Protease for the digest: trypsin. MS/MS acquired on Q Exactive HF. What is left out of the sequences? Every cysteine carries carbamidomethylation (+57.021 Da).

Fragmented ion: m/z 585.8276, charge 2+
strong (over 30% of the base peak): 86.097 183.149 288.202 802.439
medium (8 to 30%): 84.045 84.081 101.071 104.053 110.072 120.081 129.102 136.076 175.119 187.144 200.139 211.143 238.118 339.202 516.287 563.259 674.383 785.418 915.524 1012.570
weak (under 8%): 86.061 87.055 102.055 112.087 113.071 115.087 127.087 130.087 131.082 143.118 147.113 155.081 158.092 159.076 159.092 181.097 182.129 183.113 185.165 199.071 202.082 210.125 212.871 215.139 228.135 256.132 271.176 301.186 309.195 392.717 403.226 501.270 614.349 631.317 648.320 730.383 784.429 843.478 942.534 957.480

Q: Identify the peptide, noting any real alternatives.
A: {"GTPLQSAIDIR": "99%"}

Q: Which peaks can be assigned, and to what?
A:
m/z 288.202: y2
m/z 183.149: internal PL-CO
m/z 86.097: Imm-L/I
m/z 802.439: y7
m/z 175.119: y1
m/z 674.383: y6
m/z 211.143: internal PL
m/z 915.524: y8
m/z 101.071: Imm-Q
m/z 785.418: y7-NH3
m/z 238.118: b3-H2O
m/z 339.202: internal PLQ
m/z 1012.570: y9
m/z 84.045: Imm-Q-NH3
m/z 131.082: a2
m/z 158.092: y1-NH3
m/z 159.076: b2
m/z 271.176: y2-NH3
m/z 784.429: y7-H2O
m/z 112.087: Imm-R-NH3
m/z 228.135: a3
m/z 403.226: y3
m/z 392.717: y7-H2O++
m/z 256.132: b3

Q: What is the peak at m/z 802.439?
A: For m/z 802.439, the assignment is y7: the last 7 residues (QSAIDIR), charge 1+.

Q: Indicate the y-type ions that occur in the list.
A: y1, y2, y3, y6, y7, y8 and y9.

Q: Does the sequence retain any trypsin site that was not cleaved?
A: No site was missed.